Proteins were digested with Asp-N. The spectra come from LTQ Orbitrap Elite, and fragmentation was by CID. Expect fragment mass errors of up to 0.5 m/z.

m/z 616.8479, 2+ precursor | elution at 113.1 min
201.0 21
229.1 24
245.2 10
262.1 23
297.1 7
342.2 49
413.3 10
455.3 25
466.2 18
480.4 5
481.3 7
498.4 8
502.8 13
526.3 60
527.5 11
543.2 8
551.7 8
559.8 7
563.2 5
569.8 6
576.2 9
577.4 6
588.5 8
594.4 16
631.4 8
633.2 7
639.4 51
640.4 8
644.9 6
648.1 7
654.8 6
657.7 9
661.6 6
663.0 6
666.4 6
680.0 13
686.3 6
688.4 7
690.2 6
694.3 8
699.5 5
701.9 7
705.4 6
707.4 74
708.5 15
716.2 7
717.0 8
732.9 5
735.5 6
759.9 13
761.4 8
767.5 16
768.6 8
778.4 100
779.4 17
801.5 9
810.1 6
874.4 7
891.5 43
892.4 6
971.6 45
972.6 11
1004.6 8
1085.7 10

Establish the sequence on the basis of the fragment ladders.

The neutral mass is 1231.681 Da for the 2+ precursor at m/z 616.8479.

y ions: C-terminus first, starting mass water plus a proton (19.018):
y2 262.1: +243.1 = possibly D + K/Q, or E + N, or G + W, or R + S
y4 466.2: +204.1 = possibly F + G, or G + M(+15.99)
y5 594.4: +128.2 = K/Q
y6 707.4: +113.0 = L/I
y7 778.4: +71.0 = A
y8 891.5: +113.1 = L/I
y9 1004.6: +113.1 = L/I
Last y ion to MH+: 228.1 = possibly D + L/I, or E + V, or M + P, or N + N

b ladder, starting at 1.007 for a proton, read from the N-terminus:
b2 229.1: +228.1 = possibly D + L/I, or E + V, or M + P, or N + N
b3 342.2: +113.1 = L/I
b4 455.3: +113.1 = L/I
b5 526.3: +71.0 = A
b6 639.4: +113.1 = L/I
b7 767.5: +128.1 = K/Q
b9 971.6: +204.1 = possibly F + G, or G + M(+15.99)
b10 1085.7: +114.1 = N
Beyond the last b ion, up to the whole peptide (MH+, less water): 129.0 = E

Reading, N- to C-terminus: [228.1]LLAL(K/Q)[204.1]NE (unresolved stretches are given as masses). Any L could be I.

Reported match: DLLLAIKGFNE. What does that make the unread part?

The gap of 228.1 is DL, calculated 228.111.
The gap of 204.1 is GF, calculated 204.090.
Peptide mass: 1231.681 Da (calculated).

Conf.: confident
Labelled peaks: 778.4 = y7 | 707.4 = y6 | 526.3 = b5 | 639.4 = b6 | 342.2 = b3 | 971.6 = b9 | 891.5 = y8 | 455.3 = b4 | 229.1 = b2 | 262.1 = y2 | 201.0 = a2 | 466.2 = y4 | 779.4 = y7 iso1 | 594.4 = y5 | 767.5 = b7 | 708.5 = y6 iso1 | 502.8 = y9^2 | 972.6 = b9 iso1 | 1085.7 = b10 | 576.2 = y5-H2O | 768.6 = b7 iso1 | 761.4 = y7-NH3 | 640.4 = b6 iso1 | 1004.6 = y9 | 892.4 = y8 iso1